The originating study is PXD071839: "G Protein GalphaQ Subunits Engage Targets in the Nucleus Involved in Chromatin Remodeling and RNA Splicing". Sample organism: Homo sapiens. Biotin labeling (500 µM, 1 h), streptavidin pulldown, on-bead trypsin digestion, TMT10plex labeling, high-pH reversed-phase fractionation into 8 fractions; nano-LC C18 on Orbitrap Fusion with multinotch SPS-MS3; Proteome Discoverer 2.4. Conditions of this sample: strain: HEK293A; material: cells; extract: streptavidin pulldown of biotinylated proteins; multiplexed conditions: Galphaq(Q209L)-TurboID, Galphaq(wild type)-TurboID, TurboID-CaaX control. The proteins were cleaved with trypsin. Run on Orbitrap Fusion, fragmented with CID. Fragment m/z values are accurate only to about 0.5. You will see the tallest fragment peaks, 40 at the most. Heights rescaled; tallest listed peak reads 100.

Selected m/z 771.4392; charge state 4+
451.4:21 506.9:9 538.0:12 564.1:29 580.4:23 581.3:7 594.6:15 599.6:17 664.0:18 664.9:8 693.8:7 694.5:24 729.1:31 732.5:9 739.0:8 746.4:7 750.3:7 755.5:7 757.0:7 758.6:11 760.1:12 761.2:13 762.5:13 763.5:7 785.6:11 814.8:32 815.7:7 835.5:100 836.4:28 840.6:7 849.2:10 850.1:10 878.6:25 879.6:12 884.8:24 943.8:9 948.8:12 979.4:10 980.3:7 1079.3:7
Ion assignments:
y1: 451.4
y2: 580.4
y3^2: 506.9
y4^2: 564.1
y5^2: 599.6
y6^2: 664.0
y9^2: 849.2
y10^2: 884.8
y11^2: 948.8
b4: 732.5
b12^2: 814.8
b14^2: 943.8
b15^2: 979.4
y2 13C: 581.3
Putative IDs:
- (tmtpro)-DLAQINDLQAQLEEANK(tmtpro)EK(tmtpro), probability 99%
PTMs: a TMTpro tag on the N-terminus, a TMTpro tag on K17 and a TMTpro tag on K19 | Calculated monoisotopic mass: 3081.7128 Da | Cleavages seen: 11 of 18 | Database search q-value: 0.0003 | From protein: Unconventional myosin-XVIIIa (MYO18A, Q92614) | Organism: Homo sapiens | Order taken from the database: D1-Q4, I5-L8, Q11-L12